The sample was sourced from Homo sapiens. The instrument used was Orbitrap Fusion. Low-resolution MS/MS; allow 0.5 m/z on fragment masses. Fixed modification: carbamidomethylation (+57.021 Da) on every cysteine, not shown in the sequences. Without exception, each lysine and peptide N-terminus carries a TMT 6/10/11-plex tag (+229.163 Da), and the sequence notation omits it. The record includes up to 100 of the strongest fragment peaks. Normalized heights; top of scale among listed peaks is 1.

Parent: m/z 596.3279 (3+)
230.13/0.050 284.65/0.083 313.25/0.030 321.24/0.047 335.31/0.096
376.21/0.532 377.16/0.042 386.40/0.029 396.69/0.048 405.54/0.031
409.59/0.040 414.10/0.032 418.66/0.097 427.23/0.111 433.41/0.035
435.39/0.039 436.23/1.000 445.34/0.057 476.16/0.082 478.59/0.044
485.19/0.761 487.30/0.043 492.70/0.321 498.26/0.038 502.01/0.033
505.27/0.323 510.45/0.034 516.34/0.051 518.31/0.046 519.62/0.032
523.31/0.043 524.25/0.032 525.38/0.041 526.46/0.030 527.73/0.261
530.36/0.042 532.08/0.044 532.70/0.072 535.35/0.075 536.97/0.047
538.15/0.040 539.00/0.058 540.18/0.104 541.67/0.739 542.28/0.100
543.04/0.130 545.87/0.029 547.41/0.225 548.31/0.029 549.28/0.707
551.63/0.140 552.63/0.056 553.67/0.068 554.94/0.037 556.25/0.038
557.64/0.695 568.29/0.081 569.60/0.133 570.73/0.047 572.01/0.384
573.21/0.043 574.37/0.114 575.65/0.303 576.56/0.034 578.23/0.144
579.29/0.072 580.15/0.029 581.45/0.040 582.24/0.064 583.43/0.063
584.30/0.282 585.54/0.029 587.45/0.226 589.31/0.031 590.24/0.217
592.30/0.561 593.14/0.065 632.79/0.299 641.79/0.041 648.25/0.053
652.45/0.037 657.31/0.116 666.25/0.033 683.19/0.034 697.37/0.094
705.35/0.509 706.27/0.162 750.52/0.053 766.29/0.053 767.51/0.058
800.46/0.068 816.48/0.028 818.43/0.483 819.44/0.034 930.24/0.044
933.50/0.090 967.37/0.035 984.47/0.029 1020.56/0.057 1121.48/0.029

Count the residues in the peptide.
11 residues.

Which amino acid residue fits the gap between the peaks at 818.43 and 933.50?
The residue mass of aspartate (D) is 115.03, which matches the gap of 115.07.

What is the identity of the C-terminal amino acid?
It is lysine (K).

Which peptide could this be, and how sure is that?
RIS[Phospho]TSDILSEK
Chance of being right: 95%

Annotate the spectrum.
- y1+, 376.21
- y2+, 505.27
- y3+, 592.30
- y4+, 705.35
- y5+, 818.43
- y6+, 933.50
- y7+, 1020.56
- y8+, 1121.48
- b3+, 666.25
- b6++, 485.19
- b7++, 541.67
- b9++, 641.79
- y3-H2O+, 574.37
- b3-H3PO4+, 568.29
- b3-H2O+, 648.25
- b3-H3PO4++, 284.65
- b4-H3PO4++, 335.31
- b5-H2O++, 418.66
- b6-H3PO4++, 436.23
- b6-H2O++, 476.16
- b7-H3PO4+, 984.47
- b7-H3PO4++, 492.70
- b8-H3PO4++, 549.28
- b9-H2O++, 632.79
- b10-H3PO4++, 657.31
- b10-H2O++, 697.37
- y1+ M+1, 377.16
- y3+ M+1, 593.14
- y5+ M+1, 819.44

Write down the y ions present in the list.
y1, y2, y3, y4, y5, y6, y7 and y8.

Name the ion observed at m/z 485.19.
Ion: b6++. m/z: 485.19. Corresponds to the first 6 residues (RISTSD), charge 2+.